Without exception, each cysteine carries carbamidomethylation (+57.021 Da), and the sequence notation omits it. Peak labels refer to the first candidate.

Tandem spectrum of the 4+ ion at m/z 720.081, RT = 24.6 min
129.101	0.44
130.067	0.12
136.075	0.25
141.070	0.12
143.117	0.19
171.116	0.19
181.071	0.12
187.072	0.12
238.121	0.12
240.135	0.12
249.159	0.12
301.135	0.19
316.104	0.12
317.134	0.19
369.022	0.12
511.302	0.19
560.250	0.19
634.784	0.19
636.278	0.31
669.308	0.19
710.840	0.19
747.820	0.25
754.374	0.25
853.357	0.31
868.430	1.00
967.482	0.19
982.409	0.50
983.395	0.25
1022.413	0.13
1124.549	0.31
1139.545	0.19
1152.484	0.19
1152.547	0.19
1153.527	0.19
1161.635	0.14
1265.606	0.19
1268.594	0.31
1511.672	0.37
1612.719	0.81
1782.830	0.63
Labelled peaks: int. GE = 187.072, b3 = 317.134, y4 = 511.302, b5-NH3 = 560.250, y14-NH3++ = 747.820, y6 = 754.374, b7 = 853.357, y7 = 868.430, y8 = 967.482, b8 = 982.409, y10 = 1139.545, b10 = 1152.484, b11 = 1265.606, y11 = 1268.594, y14 = 1511.672, y15 = 1612.719, y17 = 1782.830
Best candidate: MGQFLEM[Oxidation]EIGITGGEEDGVNNEHVQK
ID confidence: 70%
Not ruled out: M[Oxidation]GQFLEMEIGITGGEEDGVNNEHVQK, 25%
The fragments leave the site open.

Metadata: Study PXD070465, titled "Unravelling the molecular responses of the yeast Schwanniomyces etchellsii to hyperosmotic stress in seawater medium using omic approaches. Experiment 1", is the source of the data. The sample: organism: Schwanniomyces etchellsii; strain: CECT 11406; material: yeast cells. The protease here was trypsin. Instrument used: TripleTOF 6600+.